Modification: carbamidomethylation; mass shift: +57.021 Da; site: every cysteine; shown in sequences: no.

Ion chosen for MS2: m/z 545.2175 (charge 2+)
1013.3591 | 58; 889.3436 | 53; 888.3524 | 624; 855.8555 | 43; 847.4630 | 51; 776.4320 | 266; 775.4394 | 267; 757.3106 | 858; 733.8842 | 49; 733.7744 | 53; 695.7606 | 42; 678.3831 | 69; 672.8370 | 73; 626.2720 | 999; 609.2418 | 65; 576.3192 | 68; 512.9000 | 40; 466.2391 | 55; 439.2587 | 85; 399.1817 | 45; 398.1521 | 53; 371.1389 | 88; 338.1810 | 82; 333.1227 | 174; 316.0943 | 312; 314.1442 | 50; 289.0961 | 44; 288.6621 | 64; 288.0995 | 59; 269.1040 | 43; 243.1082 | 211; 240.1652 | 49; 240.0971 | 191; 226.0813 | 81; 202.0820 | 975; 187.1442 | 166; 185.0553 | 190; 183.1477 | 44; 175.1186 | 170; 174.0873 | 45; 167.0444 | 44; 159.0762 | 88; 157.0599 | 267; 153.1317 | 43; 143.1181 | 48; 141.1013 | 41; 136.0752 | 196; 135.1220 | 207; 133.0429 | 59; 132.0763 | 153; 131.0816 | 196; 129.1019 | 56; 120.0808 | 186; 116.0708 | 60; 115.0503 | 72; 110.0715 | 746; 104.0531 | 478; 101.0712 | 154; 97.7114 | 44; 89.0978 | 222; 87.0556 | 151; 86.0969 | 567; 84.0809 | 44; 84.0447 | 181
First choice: SNMMCQYR (prob. 99%)
Modified residues: only the fixed ones
Explained intensity: 52%
Source protein: Proteasome subunit beta type-8 (PSMB8, P28062)
Location: 156-163
Taxon: Homo sapiens
Order taken from the database: S1-N2
Fragment ions: y(4) 626.2720; b(2) 202.0820; y(5) 757.3106; y(6) 888.3524; imm M 104.0531; b(3)-NH3 316.0943; imm Y 136.0752; b(2)-NH3 185.0553; imm Q-NH3 84.0447; b(3) 333.1227; y(1) 175.1186; imm Q 101.0712; imm N 87.0556; y(2) 338.1810; y(4)-NH3 609.2418; imm C(cam) 133.0429; y(3) 466.2391; a(2) 174.0873; int(CQ) 289.0961

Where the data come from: The sample is from Homo sapiens. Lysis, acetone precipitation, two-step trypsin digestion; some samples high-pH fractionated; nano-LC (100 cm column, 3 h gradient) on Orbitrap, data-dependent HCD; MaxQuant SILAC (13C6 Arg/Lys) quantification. The sample: strain: HCA2-hTert; material: primary fibroblasts; genotype: ATG7 knockout; treatment: heavy SILAC labeling (13C6 Arg, 13C6 Lys); time: 4 days of labeling; medium: SILAC MEM with 15% dialyzed FBS; setting: confluent quiescent culture. Dissociation method: HCD.